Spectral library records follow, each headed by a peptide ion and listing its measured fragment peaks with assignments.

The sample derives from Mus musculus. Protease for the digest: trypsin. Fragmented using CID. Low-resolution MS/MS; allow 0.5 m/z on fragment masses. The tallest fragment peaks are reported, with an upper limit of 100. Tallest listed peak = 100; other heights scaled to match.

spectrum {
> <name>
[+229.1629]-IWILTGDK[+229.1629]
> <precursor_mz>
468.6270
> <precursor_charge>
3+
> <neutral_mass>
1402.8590
|m/z|Abundance|label|
|:---|:---|:---|
|325.21|21|y4++|
|376.25|4|y1|
|377.55|2||
|378.38|9|b4++|
|381.66|3|y5++|
|411.99|1||
|418.15|2||
|419.76|2||
|428.83|35|b5++|
|448.35|18|b6-H2O++|
|450.82|2||
|454.54|2||
|457.09|7|b6++|
|459.50|6||
|462.62|100|p-H2O+++|
|463.53|2||
|491.15|9|y2|
|492.26|1|y2 isotope|
|514.83|3|b7++|
|547.40|1||
|548.12|15|y3|
|549.07|3|y3 isotope|
|564.83|1||
|642.17|5|b3|
|643.19|1|b3 isotope|
|649.18|7|y4|
|650.14|1|y4 isotope|
|755.24|9|b4|
|756.20|3|b4 isotope|
|766.14|1||
|823.22|1||
|835.15|1||
}
P(correct): 99%

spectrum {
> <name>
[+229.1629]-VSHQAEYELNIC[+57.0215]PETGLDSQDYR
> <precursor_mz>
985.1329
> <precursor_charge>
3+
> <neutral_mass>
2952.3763
|m/z|Abundance|label|
|:---|:---|:---|
|338.16|5|y2|
|345.34|5||
|441.42|4||
|505.34|3||
|522.74|5|b7++|
|540.20|4||
|584.21|4||
|587.25|20|b8++|
|588.19|6||
|629.69|3||
|640.81|15|y11++|
|643.79|18|b9++|
|668.25|8|y5|
|686.86|6||
|692.47|6||
|700.94|73|b10++|
|715.26|4||
|720.73|12|y12++|
|743.08|3||
|743.87|3||
|752.56|3||
|757.46|100|b11++|
|759.01|4||
|766.03|7||
|777.89|3||
|783.26|15|y6|
|792.04|12||
|814.95|4||
|823.36|18||
|828.93|16||
|834.34|5|y14++|
|837.46|89|b12++|
|847.16|3||
|881.39|6|b6|
|891.12|5||
|896.35|5|y7|
|897.28|5||
|908.06|3||
|914.50|4||
|919.23|6||
|930.90|4||
|932.45|4||
|934.70|3||
|939.21|3||
|943.07|4||
|949.66|12||
|950.58|21|b14++|
|952.33|4||
|953.38|16|y8|
|954.73|3||
|956.48|4||
|958.42|5||
|960.22|3||
|960.97|4||
|961.89|4||
|963.47|6||
|964.57|3||
|967.32|9||
|970.16|3||
|973.39|14||
|974.25|4||
|975.61|5||
|976.59|8||
|1001.02|5|b15++|
|1020.63|3||
|1036.77|3||
|1044.36|5||
|1047.63|3||
|1052.57|6||
|1054.33|10|y9|
|1055.26|5|y9 isotope|
|1086.04|16|b17++|
|1122.47|3||
|1143.37|9|b18++|
|1144.11|4||
|1173.53|4|b8|
|1187.19|5|b19++|
|1201.70|5||
|1225.06|5||
|1225.74|4||
|1242.20|3||
|1251.10|9|b20++|
|1262.55|3|y11-H2O|
|1280.57|64|y11|
|1281.61|31|y11 isotope|
|1286.60|9|b9|
|1308.75|14|b21++|
|1380.93|3||
|1381.70|4||
|1390.29|9|b22++|
|1400.55|4||
|1423.56|3|y12-NH3|
|1440.57|45|y12|
|1441.53|12|y12 isotope|
|1513.73|12|b11|
|1553.69|7|y13|
|1624.70|5||
|1667.58|5||
|1673.79|6|b12|
|1674.84|3|b12 isotope|
}
P(correct): 99%

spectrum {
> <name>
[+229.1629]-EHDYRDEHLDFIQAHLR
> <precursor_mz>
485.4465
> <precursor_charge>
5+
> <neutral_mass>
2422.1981
|m/z|Abundance|label|
|:---|:---|:---|
|371.72|2||
|425.24|1||
|428.69|2||
|435.12|2||
|437.94|3||
|443.08|4||
|449.85|4||
|453.42|1||
|454.19|100|y11-H2O+++|
|455.39|1||
|460.28|15|y11+++|
|461.20|1||
|467.74|1||
|473.70|1||
|496.11|2||
|500.07|3|y8++|
|500.86|2||
|513.97|3||
|517.20|2||
|523.36|19|b6++|
|556.97|4||
|563.01|3||
|600.49|1||
|611.10|19|b3|
|612.16|5|b3 isotope|
|624.13|1||
|643.33|3||
|656.37|6|b8++|
}
P(correct): 99%

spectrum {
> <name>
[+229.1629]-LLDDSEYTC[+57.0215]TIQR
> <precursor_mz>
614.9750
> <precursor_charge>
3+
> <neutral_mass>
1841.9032
|m/z|Abundance|label|
|:---|:---|:---|
|175.09|9|y1|
|230.20|20||
|303.09|10|y2|
|315.23|11|a1|
|326.17|5||
|329.29|8||
|343.10|24|b1|
|343.98|3||
|376.28|4||
|389.74|5|y6++|
|400.12|3||
|402.58|3||
|403.25|3||
|416.23|5|y3|
|433.25|3||
|442.68|7||
|444.16|10||
|462.38|5||
|471.25|16|y7++|
|473.24|6||
|483.22|12||
|490.31|3||
|500.16|11|y4-NH3|
|504.35|5||
|510.62|3||
|511.22|3||
|513.26|4||
|517.14|8|y4|
|518.81|3||
|519.47|3||
|533.26|19|b7++|
|539.22|3||
|557.18|15||
|558.29|4||
|569.58|3||
|571.25|3|b3|
|572.76|3||
|574.67|6||
|578.62|61||
|579.77|4||
|583.93|43|b8++|
|588.83|10||
|593.17|100||
|596.89|8||
|598.82|5||
|599.49|4||
|600.38|3||
|601.24|8||
|602.78|43||
|604.46|3||
|605.81|53||
|608.85|94|p-H2O+++|
|628.18|18||
|629.07|3||
|646.19|3||
|654.67|6||
|657.22|16||
|658.14|5||
|659.35|5||
|668.51|3||
|669.16|3||
|672.11|15||
|673.11|3||
|675.65|3||
|677.27|19|y5|
|685.25|8||
|686.35|6||
|707.12|4||
|711.19|4||
|714.28|6||
|729.24|40||
|730.31|4||
|752.57|2||
|761.76|43|b11-H2O++|
|770.64|15|b11++|
|771.32|8||
|772.99|3||
|778.13|13|y6|
|779.10|4|y6 isotope|
|785.16|10||
|825.82|3||
|834.91|9|b12++|
|886.25|58||
|887.40|8||
|902.11|18|b6|
|903.16|7|b6 isotope|
|939.29|7||
|941.25|5|y7|
|999.29|10||
|1010.60|2||
|1054.37|61||
|1055.44|13||
|1065.30|5|b7|
|1070.27|6|y8|
|1071.29|12||
|1072.38|10||
|1073.35|9||
|1074.38|13||
|1075.56|2||
|1186.09|3||
}
P(correct): 99%